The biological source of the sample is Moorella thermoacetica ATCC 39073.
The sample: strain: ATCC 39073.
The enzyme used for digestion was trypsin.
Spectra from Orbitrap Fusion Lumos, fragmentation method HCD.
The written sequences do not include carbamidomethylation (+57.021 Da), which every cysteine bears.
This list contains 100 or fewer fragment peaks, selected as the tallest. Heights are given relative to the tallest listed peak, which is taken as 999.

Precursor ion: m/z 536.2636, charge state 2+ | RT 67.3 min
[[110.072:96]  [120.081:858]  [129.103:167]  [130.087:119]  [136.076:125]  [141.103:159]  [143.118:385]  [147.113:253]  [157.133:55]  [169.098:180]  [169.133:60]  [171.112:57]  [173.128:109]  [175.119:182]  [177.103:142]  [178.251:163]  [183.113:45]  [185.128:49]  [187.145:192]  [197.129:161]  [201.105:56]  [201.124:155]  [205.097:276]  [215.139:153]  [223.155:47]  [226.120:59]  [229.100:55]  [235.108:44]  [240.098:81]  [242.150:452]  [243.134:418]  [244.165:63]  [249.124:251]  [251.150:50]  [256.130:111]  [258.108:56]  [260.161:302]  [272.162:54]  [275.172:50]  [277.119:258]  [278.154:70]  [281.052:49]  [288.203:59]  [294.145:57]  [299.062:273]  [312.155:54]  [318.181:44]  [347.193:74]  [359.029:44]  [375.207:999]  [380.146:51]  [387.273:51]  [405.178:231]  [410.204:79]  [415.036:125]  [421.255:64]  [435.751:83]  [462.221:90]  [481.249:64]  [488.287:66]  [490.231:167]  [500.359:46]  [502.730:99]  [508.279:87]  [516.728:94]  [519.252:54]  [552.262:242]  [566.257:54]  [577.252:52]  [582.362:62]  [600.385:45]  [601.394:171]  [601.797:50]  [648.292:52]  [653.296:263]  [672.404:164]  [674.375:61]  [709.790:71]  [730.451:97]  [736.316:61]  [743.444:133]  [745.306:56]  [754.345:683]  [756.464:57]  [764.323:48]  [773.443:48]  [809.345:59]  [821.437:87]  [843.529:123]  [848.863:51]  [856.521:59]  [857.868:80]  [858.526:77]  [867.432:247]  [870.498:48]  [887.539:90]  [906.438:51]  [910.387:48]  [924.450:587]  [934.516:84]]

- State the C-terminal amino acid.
  Lysine (K).

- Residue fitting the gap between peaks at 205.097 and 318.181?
  Observed difference: 113.084. Matching residue: leucine or isoleucine (L/I). Residue mass: 113.084.

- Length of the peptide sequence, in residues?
  Its length is 9 residues.

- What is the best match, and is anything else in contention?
  1. FGLTYDPMK [0.99]

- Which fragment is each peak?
  F immonium at 120.08; y1-18 at 129.10; y1-17 at 130.09; Y immonium at 136.08; y1 at 147.11; a2 at 177.10; b2 at 205.10; GLT internal at 272.16; y2 at 278.15; b3 at 318.18; y3 at 375.21; TYD internal at 380.15; y4 at 490.23; y5 at 653.30; y6 at 754.35; y7 at 867.43; y8-18 at 906.44; y8 at 924.45

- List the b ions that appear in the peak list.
  b2 and b3.

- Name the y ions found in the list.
  y1, y2, y3, y4, y5, y6, y7 and y8.